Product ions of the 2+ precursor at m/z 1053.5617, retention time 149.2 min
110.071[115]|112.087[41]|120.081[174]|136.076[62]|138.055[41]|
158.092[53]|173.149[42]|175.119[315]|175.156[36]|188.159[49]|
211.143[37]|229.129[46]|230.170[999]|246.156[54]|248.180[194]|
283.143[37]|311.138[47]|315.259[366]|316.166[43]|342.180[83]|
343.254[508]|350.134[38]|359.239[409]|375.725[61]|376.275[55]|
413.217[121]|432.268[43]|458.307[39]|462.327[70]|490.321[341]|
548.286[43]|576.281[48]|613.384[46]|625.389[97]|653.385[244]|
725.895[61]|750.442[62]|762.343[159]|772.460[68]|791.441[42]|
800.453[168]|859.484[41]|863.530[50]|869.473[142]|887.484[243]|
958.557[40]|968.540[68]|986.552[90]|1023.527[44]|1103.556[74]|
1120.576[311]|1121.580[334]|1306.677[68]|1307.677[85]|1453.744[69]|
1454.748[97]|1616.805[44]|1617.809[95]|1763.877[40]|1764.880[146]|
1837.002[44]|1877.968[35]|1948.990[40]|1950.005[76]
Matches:
1) (tmt)-IFYFSVPPFAYADIAR, probability 99%
PTMs: a TMT 6/10/11-plex tag on the N-terminus | Elemental formula: C102[13C]4H149N20[15N]O24 | Monoisotopic mass: 2105.1189 Da | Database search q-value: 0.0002 | Protein: GDH/6PGL endoplasmic bifunctional protein (H6pd, Q8CFX1) | Location: 136-151 | Neutral mass: 2105.109 Da
Peak identities: 230.170: cleaved tag, 343.254: b(1), 359.239: y(3), 315.259: a(1), 490.321: b(2), 1121.580: y(10) iso1, 175.119: y(1), 1120.576: y(10), 653.385: b(3), 887.484: b(5), 120.081: immonium F, 800.453: b(4), 869.473: b(5)-18, 413.217: int PPFA, 625.389: a(3), 1454.748: y(13) iso1, 986.552: b(6), 1307.677: y(12) iso1, 342.180: int PPF, 1103.556: y(10)-17, 462.327: a(2), 1453.744: y(13), 968.540: b(6)-18, 1306.677: y(12), 772.460: a(4), 136.076: immonium Y, 246.156: y(2), 158.092: y(1)-17, 576.281: int PPFAY, 311.138: int FY, 229.129: y(2)-17, 1616.805: y(14), 1023.527: y(9), 316.166: int PFA, 859.484: a(5), 112.087: immonium R-17, 1763.877: y(15), 958.557: a(6), 350.134: int YAD, 283.143: int FY-28

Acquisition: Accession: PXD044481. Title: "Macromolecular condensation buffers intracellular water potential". The sample was taken from Mus musculus. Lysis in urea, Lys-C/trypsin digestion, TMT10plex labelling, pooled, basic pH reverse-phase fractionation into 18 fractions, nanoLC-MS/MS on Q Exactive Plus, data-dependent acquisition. The digest was prepared with trypsin. Fragmentation = HCD.